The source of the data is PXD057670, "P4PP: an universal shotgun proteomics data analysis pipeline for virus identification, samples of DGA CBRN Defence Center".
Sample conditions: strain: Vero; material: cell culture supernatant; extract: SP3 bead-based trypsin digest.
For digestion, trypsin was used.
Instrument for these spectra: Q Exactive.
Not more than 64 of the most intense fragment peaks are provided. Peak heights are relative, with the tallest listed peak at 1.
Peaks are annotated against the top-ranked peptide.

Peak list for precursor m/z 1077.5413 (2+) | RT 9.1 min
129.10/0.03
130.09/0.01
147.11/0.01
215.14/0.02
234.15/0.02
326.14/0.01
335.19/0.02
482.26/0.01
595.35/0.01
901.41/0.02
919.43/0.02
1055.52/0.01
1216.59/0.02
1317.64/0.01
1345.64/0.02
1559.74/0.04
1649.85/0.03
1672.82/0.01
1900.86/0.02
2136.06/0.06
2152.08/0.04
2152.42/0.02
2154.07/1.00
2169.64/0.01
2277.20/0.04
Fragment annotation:
129.10	y1-H2O
130.09	y1-NH3
147.11	y1
215.14	a2
234.15	y2
335.19	y3
482.26	y4
595.35	y5
901.41	b8-H2O
919.43	b8
1216.59	b11
1345.64	b12
1559.74	b14
1649.85	y15
1672.82	b15
2154.07	precursor
Likeliest peptide: EIFDSRGNPTVEVDLFTSK
How sure: 99%
PTMs: none; Formula: C95H148N24O33; Calculated mass: 2153.0641 Da; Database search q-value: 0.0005; Measured neutral mass: 2153.068 Da